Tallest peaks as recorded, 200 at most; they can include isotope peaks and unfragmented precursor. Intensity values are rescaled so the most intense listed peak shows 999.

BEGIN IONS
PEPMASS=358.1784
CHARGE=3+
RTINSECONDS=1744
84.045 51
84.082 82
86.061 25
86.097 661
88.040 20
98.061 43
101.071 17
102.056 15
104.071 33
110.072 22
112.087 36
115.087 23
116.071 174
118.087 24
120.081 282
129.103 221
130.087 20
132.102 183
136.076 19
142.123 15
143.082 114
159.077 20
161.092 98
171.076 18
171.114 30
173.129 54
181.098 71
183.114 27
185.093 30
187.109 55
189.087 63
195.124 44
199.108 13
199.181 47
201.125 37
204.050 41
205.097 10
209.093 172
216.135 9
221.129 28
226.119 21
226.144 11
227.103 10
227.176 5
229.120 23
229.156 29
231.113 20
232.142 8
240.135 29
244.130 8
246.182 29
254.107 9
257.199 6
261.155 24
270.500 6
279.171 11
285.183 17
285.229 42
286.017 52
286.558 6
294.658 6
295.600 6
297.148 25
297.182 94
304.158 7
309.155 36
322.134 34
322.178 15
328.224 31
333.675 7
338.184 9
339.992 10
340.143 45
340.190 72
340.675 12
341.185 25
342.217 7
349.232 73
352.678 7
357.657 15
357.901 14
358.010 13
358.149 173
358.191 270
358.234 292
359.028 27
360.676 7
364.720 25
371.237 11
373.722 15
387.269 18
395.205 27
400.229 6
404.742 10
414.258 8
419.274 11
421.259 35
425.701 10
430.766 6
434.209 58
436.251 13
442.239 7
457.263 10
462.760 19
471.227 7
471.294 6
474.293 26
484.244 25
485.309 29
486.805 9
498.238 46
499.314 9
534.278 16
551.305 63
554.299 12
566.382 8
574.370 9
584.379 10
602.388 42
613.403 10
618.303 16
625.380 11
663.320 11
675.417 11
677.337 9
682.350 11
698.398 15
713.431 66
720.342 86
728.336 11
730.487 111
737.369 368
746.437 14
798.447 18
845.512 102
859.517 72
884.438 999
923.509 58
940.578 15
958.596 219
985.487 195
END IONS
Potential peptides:
  STFGERYGR (prob. 99%)
Formula: C46H69N15O15; Calculated monoisotopic mass: 1071.5098 Da; Share of listed intensity explained: 32%; Backbone bonds with an ion: 7 of 8; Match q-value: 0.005; Residues whose order the peaks leave open: G8-R9
Fragment ions:
84.045 immonium E-H2O
102.056 immonium E
112.087 immonium R-NH3
120.081 immonium F
136.076 immonium Y
161.092 a2
171.076 b2-H2O
189.087 b2
232.142 y2
340.675 y5^2
360.676 y6-NH3^2
395.205 y3
434.209 y7-NH3^2
484.244 y8-H2O^2
534.278 y4-NH3
551.305 y4
663.320 y5-NH3
720.342 y6-NH3
737.369 y6
884.438 y7
985.487 y8

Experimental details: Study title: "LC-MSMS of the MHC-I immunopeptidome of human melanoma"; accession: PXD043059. The sample material stems from Homo sapiens. Recorded for this sample: extract: MHC class I immunoprecipitated peptides. Keep in mind that nobody digested this sample with a protease before measuring it. Spectrometer: orbitrap.